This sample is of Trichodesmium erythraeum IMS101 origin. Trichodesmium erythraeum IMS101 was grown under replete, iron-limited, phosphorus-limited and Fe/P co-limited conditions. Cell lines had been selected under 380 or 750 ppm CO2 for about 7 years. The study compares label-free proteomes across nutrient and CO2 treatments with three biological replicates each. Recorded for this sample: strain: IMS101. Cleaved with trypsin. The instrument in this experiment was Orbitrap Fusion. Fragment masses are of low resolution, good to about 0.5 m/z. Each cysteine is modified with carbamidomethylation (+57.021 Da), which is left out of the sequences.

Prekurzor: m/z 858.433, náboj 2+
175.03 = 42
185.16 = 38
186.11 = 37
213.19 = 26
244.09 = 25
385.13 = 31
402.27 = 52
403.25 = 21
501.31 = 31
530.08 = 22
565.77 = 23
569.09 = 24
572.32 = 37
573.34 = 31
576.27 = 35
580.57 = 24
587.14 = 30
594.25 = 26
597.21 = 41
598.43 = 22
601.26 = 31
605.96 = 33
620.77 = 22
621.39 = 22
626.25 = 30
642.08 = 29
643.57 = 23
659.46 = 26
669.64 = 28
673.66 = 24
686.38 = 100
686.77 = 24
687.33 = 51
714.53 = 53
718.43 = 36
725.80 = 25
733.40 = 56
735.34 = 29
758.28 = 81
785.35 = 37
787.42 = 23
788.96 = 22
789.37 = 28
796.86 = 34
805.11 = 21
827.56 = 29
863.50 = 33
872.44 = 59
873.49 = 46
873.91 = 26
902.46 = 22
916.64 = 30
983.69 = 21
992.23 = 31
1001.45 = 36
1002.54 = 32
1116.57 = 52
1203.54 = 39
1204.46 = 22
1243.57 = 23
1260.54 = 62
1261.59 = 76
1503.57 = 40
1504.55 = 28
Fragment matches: 175.03 is y1; 185.16 is a2; 213.19 is b2; 402.27 is y3; 501.31 is y4; 572.32 is y5; 686.38 is y6; 785.35 is y7; 872.44 is y8; 1001.45 is y9; 1116.57 is y10; 1203.54 is y11; 1204.46 is y11 13C; 1243.57 is y12-NH3; 1260.54 is y12; 1503.57 is y14; 1504.55 is y14 13C
Best match: VIDQGSDESVNAVNIR (99%)
Modifications: none; Calculated mass: 1714.8486 Da; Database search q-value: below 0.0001; Measured neutral mass: 1714.851 Da; Order not shown by the fragments: V1-I2, D3-Q4, N14-I15